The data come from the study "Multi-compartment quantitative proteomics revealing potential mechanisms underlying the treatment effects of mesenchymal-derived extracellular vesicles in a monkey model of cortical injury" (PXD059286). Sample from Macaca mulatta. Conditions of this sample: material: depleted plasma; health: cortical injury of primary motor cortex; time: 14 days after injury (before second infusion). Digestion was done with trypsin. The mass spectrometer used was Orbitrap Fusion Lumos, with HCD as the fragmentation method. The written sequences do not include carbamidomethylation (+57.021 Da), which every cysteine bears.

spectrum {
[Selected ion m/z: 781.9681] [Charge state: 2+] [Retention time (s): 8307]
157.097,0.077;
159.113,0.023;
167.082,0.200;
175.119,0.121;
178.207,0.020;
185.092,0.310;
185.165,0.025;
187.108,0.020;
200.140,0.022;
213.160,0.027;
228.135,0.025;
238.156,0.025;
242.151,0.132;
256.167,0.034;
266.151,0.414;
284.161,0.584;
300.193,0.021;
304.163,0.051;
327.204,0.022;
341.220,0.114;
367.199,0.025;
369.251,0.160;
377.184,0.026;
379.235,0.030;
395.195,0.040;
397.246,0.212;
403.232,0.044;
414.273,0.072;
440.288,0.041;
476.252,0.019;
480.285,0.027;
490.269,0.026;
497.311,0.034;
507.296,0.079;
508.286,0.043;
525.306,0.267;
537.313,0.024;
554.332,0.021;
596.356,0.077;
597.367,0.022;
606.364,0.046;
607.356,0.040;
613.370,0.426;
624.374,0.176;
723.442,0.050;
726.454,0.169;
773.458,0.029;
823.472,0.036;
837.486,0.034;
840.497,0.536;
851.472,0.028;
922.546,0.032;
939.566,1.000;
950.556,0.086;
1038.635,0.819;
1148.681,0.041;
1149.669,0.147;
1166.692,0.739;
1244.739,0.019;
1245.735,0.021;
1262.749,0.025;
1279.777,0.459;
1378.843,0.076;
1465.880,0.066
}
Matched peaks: a2+ 157.097 | internal SV-CO 159.113 | b2-H2O+ 167.082 | y1+ 175.119 | b2+ 185.092 | internal VL-CO 185.165 | internal SV 187.108 | internal QV-CO 200.140 | internal VL 213.160 | internal QV 228.135 | internal LQ 242.151 | a3+ 256.167 | b3-H2O+ 266.151 | b3+ 284.161 | internal SVL 300.193 | y2+ 304.163 | internal QVV 327.204 | internal VLQ 341.220 | a4+ 369.251 | b4-H2O+ 379.235 | b4+ 397.246 | y3+ 403.232 | internal VLQV 440.288 | a5+ 497.311 | b5-H2O+ 507.296 | b5+ 525.306 | b6-H2O+ 606.364 | y5+ 613.370 | b6+ 624.374 | b7+ 723.442 | y6+ 726.454 | parent-NH3++ 773.458 | y7-NH3+ 823.472 | b8+ 837.486 | y7+ 840.497 | y8-NH3+ 922.546 | y8+ 939.566 | y9+ 1038.635 | y10-H2O+ 1148.681 | y10-NH3+ 1149.669 | y10+ 1166.692 | y11-NH3+ 1262.749 | y11+ 1279.777 | y12+ 1378.843 | y13+ 1465.880
Likeliest peptide: PSVLQVVNLPIVER
Match confidence: 50%
Other contenders: PSVLQVVNLPLVER, probability 50%
Mass alone cannot separate the I and L versions.
Precursor neutral mass: 1561.922 Da